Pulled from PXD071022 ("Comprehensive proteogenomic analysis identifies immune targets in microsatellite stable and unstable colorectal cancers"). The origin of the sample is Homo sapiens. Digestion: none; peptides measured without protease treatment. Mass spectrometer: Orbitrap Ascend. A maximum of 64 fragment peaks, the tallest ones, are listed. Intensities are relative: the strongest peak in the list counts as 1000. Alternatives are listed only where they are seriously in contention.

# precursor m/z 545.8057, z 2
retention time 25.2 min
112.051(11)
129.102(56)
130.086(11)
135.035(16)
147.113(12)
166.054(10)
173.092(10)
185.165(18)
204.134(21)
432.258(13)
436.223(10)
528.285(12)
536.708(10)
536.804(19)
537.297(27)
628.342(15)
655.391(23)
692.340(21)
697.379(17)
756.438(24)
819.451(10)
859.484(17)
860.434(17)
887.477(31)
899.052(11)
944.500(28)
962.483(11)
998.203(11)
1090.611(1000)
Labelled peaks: y1 +K at 147.113, y2 +G at 204.134, y4 +TM at 436.223, b6 at 655.391, b7 +T at 756.438, b8 +M at 887.477, b9 +G at 944.500, y1-H2O at 129.102, y1-NH3 at 130.086, a8 at 859.484, parent-H2O²⁺ at 536.804, parent-NH3²⁺ at 537.297, parent at 1090.611
Call: RVQTAVTMGK - 0.90
Chemical formula: C45H83N15O14S; Precursor mass error: +0.4 ppm; Explained intensity: 86%; Cleavages seen: 4 of 9; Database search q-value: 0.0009; Protein's organism: Homo sapiens; Observed mass: 1089.597 Da